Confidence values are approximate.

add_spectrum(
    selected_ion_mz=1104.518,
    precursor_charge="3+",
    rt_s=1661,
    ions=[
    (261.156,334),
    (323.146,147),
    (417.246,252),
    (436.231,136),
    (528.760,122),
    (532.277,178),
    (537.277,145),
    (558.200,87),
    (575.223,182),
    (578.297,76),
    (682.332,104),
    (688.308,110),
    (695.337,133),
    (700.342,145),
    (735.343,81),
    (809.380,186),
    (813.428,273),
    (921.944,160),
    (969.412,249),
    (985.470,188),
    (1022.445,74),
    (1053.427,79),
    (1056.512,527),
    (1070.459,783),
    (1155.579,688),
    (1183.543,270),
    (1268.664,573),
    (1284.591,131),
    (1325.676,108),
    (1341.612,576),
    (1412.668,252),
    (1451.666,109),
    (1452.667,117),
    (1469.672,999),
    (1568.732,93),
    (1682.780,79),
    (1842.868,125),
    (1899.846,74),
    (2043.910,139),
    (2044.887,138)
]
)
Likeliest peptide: ANHLTYLGDAVIGSGC(cam)NVGAGTITC(cam)NYDGVNK
Match probability: 99%
Modified residues: carbamidomethylation on C16 and carbamidomethylation on C25 | Molecular formula: C139H219N41O49S2 | Monoisotopic mass: 3310.5347 Da | Backbone bonds with an ion: 24 of 31 | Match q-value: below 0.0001 | Protein: Bifunctional protein GlmU (glmU, Q1DCI1) | Taxon: Myxococcus xanthus
What each peak is: 261.156 y2; 417.246 y4; 532.277 y5; 695.337 y6; 809.380 y7; 969.412 y8; 1070.459 y9; 1183.543 y10; 1284.591 y11; 1341.612 y12; 1469.672 y14; 735.343 y14++; 1568.732 y15; 1682.780 y16; 1899.846 y18; 1022.445 y20++; 323.146 b3; 436.231 b4; 537.277 b5; 700.342 b6; 813.428 b7; 985.470 b9; 1056.512 b10; 528.760 b10++; 1155.579 b11; 578.297 b11++; 1268.664 b12; 1325.676 b13; 1842.868 b18; 921.944 b18++; 1053.427 y9-NH3; 1451.666 y14-H2O; 682.332 b6-H2O; 1452.667 y14-H2O isotope

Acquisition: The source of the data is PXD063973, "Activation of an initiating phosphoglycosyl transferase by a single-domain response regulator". The sample was taken from Myxococcus xanthus DK 1622. The peptides result from digestion with trypsin. Recorded with HCD fragmentation (instrument: Orbitrap Exploris 480).